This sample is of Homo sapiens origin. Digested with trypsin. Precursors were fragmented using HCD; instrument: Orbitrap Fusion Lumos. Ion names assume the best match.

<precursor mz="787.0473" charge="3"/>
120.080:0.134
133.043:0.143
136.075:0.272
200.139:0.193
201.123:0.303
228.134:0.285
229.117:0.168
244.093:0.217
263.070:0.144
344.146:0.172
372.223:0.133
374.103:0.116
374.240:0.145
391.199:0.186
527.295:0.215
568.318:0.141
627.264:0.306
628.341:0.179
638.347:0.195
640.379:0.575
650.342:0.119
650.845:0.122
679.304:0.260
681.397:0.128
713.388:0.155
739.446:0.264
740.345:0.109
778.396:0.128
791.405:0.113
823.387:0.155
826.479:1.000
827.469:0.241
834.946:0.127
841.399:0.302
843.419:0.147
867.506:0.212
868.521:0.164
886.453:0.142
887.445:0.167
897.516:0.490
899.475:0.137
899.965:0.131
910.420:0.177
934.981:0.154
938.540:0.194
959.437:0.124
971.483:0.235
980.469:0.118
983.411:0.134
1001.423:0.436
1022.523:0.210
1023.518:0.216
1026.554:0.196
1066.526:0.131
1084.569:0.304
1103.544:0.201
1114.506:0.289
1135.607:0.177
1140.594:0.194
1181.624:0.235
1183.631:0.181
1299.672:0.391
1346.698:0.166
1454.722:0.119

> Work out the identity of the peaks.
374.240 y3 +NLK, 568.318 y4 +H[Carbamidomethyl], 681.397 y5 +L, 867.506 y7 +SV, 938.540 y8 +A, 1181.624 y10 +NE, 1454.722 y12 +C[Carbamidomethyl]L, 778.396 y13^2 +T, 834.946 y14^2 +L, 899.475 y15^2 +E, 934.981 y16^2 +A, 229.117 b2 +VE, 344.146 b3 +D, 627.264 b6-CH4SO, 740.345 b7-CH4SO, 1001.423 b9-CH4SO, 1114.506 b10-CH4SO, 201.123 a2, 133.043 C(cam) immonium

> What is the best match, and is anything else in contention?
1. VEDM[Oxidation]AELTC[Carbamidomethyl]LNEASVLH[Carbamidomethyl]NLK - 90%